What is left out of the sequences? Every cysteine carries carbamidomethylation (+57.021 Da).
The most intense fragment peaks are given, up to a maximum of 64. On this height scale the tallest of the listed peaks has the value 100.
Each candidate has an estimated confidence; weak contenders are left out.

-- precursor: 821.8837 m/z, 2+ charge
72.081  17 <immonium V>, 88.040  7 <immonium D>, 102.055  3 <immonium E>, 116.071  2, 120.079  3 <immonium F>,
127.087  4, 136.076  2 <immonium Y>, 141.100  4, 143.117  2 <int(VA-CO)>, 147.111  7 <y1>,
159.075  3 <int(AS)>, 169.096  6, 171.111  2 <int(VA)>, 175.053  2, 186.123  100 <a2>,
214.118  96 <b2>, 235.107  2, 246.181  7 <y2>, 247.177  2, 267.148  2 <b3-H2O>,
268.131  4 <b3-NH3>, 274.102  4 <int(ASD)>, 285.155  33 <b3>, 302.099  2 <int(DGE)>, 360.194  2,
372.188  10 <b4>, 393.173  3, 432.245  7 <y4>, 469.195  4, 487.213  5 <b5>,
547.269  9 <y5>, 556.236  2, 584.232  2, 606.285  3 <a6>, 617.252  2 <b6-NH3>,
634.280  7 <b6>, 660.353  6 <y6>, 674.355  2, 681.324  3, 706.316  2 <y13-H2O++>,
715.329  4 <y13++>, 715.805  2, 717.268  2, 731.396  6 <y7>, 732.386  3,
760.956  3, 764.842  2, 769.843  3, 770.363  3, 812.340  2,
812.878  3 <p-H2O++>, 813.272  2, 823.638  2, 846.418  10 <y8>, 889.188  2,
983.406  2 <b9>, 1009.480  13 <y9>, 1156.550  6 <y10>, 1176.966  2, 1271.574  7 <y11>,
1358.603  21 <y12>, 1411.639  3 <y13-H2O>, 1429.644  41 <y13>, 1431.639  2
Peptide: NVASDFYDALDGEVK, high, 99%
PTMs: none | Theoretical neutral mass: 1641.7522 Da | Mass error: +0.4 ppm | Explained intensity: 87% | Source protein: DNA-binding protein (HFX_0195, I3R126) | Precursor neutral mass: 1641.753 Da

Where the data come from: Taxon: Haloferax mediterranei ATCC 33500. Sample conditions: strain: R-4 (ATCC 33500); material: membrane fraction (detergent micelles); genotype: wild type; treatment: anaerobic with 50 mM nitrate (denitrifying); time: 6 days anaerobic incubation; medium: 20% salt water with 0.5% yeast extract; extract: Triton X-100 solubilised membrane proteins; method: reversed-phase peptide LC, positive ESI QTOF, Auto MS/MS. Proteolysis: trypsin. Fragmentation used: CID.